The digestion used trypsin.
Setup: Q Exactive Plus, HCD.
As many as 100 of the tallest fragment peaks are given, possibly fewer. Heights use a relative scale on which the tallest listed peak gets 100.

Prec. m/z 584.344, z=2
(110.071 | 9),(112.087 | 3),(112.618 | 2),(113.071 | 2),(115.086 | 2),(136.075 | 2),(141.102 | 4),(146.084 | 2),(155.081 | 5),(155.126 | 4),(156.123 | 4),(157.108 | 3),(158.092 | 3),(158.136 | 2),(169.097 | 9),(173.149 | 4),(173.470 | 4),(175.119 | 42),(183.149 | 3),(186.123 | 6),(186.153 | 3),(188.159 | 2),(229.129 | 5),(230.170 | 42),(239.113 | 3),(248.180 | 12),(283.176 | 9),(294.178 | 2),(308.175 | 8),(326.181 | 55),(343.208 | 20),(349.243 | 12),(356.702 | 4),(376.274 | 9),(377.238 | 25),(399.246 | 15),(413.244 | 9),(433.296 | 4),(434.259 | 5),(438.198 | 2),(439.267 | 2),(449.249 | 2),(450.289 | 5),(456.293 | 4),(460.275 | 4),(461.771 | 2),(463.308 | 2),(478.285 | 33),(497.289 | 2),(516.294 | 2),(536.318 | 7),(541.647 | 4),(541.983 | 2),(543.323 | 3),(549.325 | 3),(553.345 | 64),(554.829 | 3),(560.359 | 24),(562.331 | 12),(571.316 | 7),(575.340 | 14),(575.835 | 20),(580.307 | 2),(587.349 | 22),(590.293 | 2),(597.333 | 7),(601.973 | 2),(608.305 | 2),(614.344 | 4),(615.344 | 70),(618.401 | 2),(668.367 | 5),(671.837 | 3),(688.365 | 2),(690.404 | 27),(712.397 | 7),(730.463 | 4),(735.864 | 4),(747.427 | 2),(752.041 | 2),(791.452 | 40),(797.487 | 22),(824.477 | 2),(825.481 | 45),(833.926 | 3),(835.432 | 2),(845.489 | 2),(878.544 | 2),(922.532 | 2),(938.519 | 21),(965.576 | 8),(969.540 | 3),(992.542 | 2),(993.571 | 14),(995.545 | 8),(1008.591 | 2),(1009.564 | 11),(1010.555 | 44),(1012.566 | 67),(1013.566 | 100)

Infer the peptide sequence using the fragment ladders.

Precursor: m/z 584.344; charge: 2+; neutral mass: 1166.673 Da.

y series | from C-terminus | start H2O + H+ (19.018):
y1 175.119: +156.101 = R
y3 343.208: +168.089 = a gap, perhaps A + P
y4 456.293: +113.085 = L/I
y5 553.345: +97.052 = P
y6 690.404: +137.059 = H
y7 791.452: +101.048 = T
Intact peptide (MH+) less the final y ion: 376.23 = F with the terminal +229.16

Starting from a proton (1.007), the b series reads from the N-terminus:
b1 377.238: +376.231 = F with the terminal +229.16
b2 478.285: +101.047 = T
b3 615.344: +137.059 = H
b4 712.397: +97.053 = P
b5 825.481: +113.084 = L/I
b6 922.532: +97.051 = P
b7 993.571: +71.039 = A
Taking water and the last b ion from MH+ leaves 156.10 = R

Matched peptide: [+229.1629]-FTHPLPAR. Calculated mass: 1166.676 Da. The masses do not tell L from I, so that choice is not read from the ladders.

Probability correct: 0.99
Assigned peaks: [(175.119, "y(1)+ +R"), (343.208, "y(3)+ +PA"), (456.293, "y(4)+ +L"), (553.345, "y(5)+ +P"), (690.404, "y(6)+ +H"), (791.452, "y(7)+ +T"), (377.238, "b(1)+ +[+229.1629]-F"), (478.285, "b(2)+ +T"), (615.344, "b(3)+ +H"), (712.397, "b(4)+ +P"), (356.702, "b(4)++"), (825.481, "b(5)+ +L"), (413.244, "b(5)++"), (922.532, "b(6)+ +P"), (461.771, "b(6)++"), (993.571, "b(7)+ +A"), (497.289, "b(7)++"), (157.108, "y(1)-H2O+"), (158.092, "y(1)-NH3+"), (229.129, "y(2)-NH3+"), (326.181, "y(3)-NH3+"), (439.267, "y(4)-NH3+"), (536.318, "y(5)-NH3+"), (460.275, "b(2)-H2O+"), (597.333, "b(3)-H2O+"), (349.243, "a(1)+"), (450.289, "a(2)+"), (587.349, "a(3)+"), (797.487, "a(5)+"), (965.576, "a(7)+"), (575.340, "parent-H2O++"), (575.835, "parent-NH3++"), (141.102, "internal PA-CO"), (169.097, "internal PA"), (239.113, "internal TH"), (449.249, "internal THPL"), (110.071, "immonium H"), (112.087, "immonium R-NH3"), (230.170, "intact tag")]